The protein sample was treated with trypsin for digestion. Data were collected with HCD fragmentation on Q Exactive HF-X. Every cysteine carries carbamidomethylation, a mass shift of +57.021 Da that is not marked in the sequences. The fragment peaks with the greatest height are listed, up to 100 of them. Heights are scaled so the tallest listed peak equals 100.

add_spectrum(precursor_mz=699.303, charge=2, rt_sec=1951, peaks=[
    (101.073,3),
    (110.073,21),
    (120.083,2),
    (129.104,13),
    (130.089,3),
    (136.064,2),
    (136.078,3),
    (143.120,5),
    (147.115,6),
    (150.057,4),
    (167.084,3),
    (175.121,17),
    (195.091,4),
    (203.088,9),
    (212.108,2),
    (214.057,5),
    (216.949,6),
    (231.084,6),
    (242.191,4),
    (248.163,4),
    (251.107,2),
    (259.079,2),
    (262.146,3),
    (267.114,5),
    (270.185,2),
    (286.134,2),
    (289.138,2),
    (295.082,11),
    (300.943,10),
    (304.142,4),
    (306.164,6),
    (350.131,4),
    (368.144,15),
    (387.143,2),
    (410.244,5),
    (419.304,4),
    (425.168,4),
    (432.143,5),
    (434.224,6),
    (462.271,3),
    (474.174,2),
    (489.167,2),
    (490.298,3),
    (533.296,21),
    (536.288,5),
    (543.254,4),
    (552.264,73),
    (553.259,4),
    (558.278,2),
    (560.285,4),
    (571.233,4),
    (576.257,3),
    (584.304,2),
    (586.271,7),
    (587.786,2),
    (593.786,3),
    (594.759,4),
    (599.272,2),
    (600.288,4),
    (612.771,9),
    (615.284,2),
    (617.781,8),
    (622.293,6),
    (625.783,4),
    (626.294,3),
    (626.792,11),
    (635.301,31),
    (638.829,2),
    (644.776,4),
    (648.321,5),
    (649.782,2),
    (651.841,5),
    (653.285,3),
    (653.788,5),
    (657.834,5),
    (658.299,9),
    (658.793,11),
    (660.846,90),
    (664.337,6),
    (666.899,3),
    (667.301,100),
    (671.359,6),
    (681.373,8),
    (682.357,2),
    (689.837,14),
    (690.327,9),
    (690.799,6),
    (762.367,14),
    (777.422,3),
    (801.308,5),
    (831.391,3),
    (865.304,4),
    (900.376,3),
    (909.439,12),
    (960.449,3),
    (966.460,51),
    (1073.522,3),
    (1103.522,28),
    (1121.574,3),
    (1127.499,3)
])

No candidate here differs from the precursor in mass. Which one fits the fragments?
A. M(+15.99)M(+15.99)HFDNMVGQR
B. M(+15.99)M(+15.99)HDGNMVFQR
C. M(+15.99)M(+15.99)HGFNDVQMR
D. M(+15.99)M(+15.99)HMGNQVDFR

C fits best.

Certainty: firm
What each peak is: imm. Q at 101.073, imm. H at 110.073, imm. F at 120.083, y1 at 175.121, b2-CH4SO at 231.084, y2-NH3 at 289.138, b2 at 295.082, y2 at 306.164, b3-CH4SO at 368.144, b4-CH4SO at 425.168, b3 at 432.143, y3 at 434.224, b4 at 489.167, y4 at 533.296, y9-H2O 2+ at 543.254, y9 2+ at 552.264, y10-CH4SO 2+ at 593.786, y10 2+ at 625.783, y5 at 648.321, precursor-CH4SO 2+ at 667.301, y6 at 762.367, b7-CH4SO at 801.308, b7 at 865.304, b8-CH4SO at 900.376, y7 at 909.439, y8 at 966.460, y9 at 1103.522